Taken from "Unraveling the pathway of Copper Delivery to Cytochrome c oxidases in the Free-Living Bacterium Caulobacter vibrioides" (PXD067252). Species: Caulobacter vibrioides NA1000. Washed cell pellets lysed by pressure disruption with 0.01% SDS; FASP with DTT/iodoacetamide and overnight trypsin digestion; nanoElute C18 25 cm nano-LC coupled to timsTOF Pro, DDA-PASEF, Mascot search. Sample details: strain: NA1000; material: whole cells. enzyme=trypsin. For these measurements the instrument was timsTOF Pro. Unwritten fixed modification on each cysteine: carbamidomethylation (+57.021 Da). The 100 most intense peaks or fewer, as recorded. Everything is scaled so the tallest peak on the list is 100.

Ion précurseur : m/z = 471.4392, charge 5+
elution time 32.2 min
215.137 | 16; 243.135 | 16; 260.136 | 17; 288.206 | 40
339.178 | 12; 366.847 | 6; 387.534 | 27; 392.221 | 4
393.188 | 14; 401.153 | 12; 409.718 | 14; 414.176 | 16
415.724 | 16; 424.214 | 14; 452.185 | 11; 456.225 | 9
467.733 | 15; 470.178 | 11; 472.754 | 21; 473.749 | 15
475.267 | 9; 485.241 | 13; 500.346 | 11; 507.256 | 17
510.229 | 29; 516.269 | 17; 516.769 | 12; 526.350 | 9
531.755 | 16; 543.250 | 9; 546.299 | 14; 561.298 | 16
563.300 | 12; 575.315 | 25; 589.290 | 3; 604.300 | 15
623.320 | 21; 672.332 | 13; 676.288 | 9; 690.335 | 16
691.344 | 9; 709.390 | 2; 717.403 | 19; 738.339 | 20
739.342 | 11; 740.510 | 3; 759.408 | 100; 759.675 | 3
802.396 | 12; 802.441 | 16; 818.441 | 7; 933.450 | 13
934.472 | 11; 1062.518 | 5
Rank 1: RSHHALGANSFIEDKDTGELR
Match confidence: 0.99
PTMs: none
Backbone bonds with an ion: 10 of 20
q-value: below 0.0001
Observed mass: 2352.160 Da
Peak annotations:
ion	m/z
b7	759.408
y2	288.206
y5	575.315
b10(2+)	516.269
b10-18(2+)	507.256
y6	690.335
y9(2+)	531.755
b8(2+)	415.724
a5	561.298
y7(2+)	409.718
y6-18	672.332
y8	933.450
b10(2+) iso1	516.769
y6 iso1	691.344
y7	818.441
y9	1062.518
b5	589.290